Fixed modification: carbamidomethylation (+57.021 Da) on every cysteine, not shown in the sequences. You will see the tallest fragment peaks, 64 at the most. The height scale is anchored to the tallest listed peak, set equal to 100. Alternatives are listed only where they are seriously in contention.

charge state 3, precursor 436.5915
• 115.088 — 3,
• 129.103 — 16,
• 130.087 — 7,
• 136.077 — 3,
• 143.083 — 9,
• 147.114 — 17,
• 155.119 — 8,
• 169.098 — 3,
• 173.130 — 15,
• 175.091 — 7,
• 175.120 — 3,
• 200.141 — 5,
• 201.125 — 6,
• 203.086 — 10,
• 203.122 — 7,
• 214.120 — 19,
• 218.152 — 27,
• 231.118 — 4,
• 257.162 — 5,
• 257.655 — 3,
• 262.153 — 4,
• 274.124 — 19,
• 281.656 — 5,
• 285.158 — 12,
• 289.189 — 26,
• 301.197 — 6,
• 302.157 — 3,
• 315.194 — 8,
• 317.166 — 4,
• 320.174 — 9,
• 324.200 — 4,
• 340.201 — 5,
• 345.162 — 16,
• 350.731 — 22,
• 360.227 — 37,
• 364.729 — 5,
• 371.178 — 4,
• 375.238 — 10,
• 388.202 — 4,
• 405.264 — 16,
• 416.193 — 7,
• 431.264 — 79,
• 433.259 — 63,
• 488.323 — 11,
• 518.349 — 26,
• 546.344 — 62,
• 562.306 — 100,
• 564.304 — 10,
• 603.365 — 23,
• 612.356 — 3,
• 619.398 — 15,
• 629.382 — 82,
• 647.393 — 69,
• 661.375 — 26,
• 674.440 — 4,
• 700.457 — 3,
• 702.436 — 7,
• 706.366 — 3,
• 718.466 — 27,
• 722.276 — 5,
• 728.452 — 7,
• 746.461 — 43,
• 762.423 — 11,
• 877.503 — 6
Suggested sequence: RYLLTVMAAAAK
Reliability: 99%
Mods: none
Calculated mass: 1306.7431 Da
Precursor mass error: +7.3 ppm
Matched intensity: 84%
Fragment assignments:
115.088: internal-AA-CO
129.103: y1-H2O
130.087: y1-NH3
136.077: immonium Y
143.083: internal-AA
147.114: y1
175.091: internal-MA-CO
200.141: y2-H2O
201.125: y2-NH3
203.086: internal-MA
203.122: internal-VM-CO
214.120: internal-AAA
218.152: y2
231.118: internal-VM
274.124: internal-MAA
281.656: y6(2+)
285.158: internal-AAAA
289.189: y3
302.157: internal-VMA
315.194: b5-H2O(2+)
320.174: b2
324.200: b5(2+)
345.162: internal-MAAA
360.227: y4
364.729: b6-H2O(2+)
405.264: a3
431.264: y5
433.259: b3
518.349: a4
546.344: b4
562.306: y6
619.398: a5
629.382: b5-H2O
647.393: b5
661.375: y7
718.466: a6
728.452: b6-H2O
746.461: b6
762.423: y8
877.503: b7

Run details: Species of origin: Homo sapiens. Digestion: trypsin. Dissociation method: HCD.